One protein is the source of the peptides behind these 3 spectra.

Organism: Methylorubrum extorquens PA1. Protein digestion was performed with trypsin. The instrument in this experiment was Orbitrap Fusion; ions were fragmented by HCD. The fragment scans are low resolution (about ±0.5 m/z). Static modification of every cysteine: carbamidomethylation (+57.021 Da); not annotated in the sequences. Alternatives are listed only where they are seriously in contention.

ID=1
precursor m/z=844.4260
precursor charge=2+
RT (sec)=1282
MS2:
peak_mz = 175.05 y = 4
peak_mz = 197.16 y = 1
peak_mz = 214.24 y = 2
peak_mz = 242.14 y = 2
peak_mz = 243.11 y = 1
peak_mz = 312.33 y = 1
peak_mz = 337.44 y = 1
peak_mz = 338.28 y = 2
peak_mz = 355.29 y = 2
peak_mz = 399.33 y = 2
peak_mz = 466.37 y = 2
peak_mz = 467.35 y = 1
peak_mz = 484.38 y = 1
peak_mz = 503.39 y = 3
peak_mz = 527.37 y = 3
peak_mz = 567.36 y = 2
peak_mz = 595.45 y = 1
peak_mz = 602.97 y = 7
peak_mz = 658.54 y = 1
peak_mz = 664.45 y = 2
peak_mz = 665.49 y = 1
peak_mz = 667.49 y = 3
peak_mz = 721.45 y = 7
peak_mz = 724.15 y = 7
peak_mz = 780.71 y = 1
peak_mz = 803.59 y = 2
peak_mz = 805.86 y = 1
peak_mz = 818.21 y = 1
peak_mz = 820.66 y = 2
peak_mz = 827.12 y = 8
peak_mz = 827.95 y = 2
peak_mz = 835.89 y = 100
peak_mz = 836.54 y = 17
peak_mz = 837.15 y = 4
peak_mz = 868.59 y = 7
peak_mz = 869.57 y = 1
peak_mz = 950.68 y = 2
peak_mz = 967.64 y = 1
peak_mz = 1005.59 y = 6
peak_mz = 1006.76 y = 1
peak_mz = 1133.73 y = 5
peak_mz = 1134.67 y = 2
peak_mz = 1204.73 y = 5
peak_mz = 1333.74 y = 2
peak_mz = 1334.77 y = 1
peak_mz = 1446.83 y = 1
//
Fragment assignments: 312.33: y2 +HR | 399.33: y3 +S | 527.37: y4 +Q | 664.45: y5 +H | 721.45: y6 +G | 868.59: y7 +F | 1005.59: y8 +H | 503.39: y8^2+ | 1204.73: y11 +AGA | 602.97: y11^2+ | 667.49: y12^2+ +E | 724.15: y13^2+ +L | 242.14: b2 +QL | 355.29: b3 +L | 967.64: b9 | 338.28: b3-NH3 | 466.37: b4-H2O | 595.45: b6-NH3 | 214.24: a2 | 835.89: precursor-H2O^2+ | 869.57: y7 13C
Proposed sequence: QLLEAGAHFGHQSHR (very high, 99%)

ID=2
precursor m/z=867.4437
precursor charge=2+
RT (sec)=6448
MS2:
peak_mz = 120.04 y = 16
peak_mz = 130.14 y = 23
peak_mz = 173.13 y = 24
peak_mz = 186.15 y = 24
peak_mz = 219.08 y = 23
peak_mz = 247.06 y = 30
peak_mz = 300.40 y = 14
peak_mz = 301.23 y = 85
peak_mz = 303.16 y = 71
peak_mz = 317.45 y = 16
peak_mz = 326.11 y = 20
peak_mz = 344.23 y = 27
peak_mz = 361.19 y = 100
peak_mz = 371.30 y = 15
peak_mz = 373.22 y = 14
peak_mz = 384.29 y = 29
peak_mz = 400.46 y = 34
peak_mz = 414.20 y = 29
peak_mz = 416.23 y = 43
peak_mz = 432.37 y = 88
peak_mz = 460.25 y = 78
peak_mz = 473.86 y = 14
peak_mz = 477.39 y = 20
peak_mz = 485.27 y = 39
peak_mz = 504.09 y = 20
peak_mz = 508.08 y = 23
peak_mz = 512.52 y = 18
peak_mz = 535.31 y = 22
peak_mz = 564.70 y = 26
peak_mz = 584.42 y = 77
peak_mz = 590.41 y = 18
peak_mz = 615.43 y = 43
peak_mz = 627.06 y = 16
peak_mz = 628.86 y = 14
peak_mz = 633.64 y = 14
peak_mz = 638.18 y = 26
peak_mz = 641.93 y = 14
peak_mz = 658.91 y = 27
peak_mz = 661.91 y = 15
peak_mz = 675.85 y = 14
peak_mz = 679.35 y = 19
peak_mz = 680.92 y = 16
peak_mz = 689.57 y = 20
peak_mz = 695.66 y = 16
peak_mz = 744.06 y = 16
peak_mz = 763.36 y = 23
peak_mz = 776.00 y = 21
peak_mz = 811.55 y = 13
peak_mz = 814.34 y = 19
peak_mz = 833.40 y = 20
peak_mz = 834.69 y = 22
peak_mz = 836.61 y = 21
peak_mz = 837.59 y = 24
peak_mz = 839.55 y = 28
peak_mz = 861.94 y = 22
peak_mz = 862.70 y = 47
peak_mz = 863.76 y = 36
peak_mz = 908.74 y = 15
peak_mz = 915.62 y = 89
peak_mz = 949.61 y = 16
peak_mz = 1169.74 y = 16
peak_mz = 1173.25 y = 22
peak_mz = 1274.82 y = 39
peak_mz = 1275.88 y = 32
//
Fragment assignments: 477.39: y4 | 590.41: y5 +I | 689.57: y6 +V | 836.61: y7 +F | 949.61: y8 +L | 1274.82: y11 +PDL | 638.18: y11^2+ | 247.06: b2 +DM | 361.19: b4 +GG | 460.25: b5 +V | 130.14: y1-NH3 | 219.08: a2 | 120.04: imm F | 1275.88: y11 13C
Proposed sequence: DMGGVPDLLFVIDTNK (very high, 99%)

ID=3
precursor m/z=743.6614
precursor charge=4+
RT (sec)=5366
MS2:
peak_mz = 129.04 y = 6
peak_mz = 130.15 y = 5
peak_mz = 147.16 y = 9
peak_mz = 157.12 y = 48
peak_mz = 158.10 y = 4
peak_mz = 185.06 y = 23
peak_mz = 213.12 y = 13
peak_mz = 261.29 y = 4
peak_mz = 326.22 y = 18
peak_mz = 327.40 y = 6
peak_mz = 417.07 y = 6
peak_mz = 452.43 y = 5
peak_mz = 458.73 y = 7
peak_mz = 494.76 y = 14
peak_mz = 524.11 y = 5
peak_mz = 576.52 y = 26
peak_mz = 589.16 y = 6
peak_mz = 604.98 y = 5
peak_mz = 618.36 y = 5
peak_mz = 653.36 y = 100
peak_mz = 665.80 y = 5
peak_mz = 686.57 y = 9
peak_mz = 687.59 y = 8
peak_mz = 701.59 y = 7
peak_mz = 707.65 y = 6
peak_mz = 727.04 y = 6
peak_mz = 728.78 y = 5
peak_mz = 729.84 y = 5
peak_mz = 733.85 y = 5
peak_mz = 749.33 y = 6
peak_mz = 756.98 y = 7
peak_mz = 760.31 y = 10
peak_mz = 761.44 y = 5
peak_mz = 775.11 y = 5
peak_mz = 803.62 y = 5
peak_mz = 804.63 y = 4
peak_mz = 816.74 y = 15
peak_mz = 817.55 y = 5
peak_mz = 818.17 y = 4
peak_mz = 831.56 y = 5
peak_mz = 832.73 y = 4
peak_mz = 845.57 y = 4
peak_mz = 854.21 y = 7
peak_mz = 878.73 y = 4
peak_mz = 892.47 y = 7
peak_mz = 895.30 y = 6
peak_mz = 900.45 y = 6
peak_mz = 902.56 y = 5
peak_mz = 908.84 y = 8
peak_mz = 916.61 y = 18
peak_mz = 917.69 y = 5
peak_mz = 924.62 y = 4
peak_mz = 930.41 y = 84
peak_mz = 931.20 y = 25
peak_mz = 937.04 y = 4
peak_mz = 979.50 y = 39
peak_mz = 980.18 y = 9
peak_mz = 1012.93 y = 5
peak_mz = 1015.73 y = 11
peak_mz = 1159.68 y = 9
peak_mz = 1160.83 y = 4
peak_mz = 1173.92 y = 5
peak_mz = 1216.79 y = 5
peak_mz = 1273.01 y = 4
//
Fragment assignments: 147.16: y1 +K | 701.59: y6 | 1159.68: y10 | 760.31: y13^2+ +FVI | 816.74: y14^2+ +L | 979.50: y17^2+ +PDL | 653.36: y17^3+ | 1216.79: y22^2+ | 185.06: b2 +AL | 916.61: b10 | 576.52: y15-H2O^3+ | 157.12: a2 | 917.69: b10 13C | 1160.83: y10 13C
Proposed sequence: ALGGIKDM[Oxidation]GGVPDLLFVIDTNKEQLAIK (very high, 99%)

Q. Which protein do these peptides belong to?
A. Small ribosomal subunit protein uS2 (rpsB, A9W4G3).

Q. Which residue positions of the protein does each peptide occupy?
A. QLLEAGAHFGHQSHR (9-23), ALGGIKDMGGVPDLLFVIDTNKEQLAIK (147-174), DMGGVPDLLFVIDTNK (153-168).

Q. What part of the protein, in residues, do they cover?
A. Covered residues: 43/355 (12%).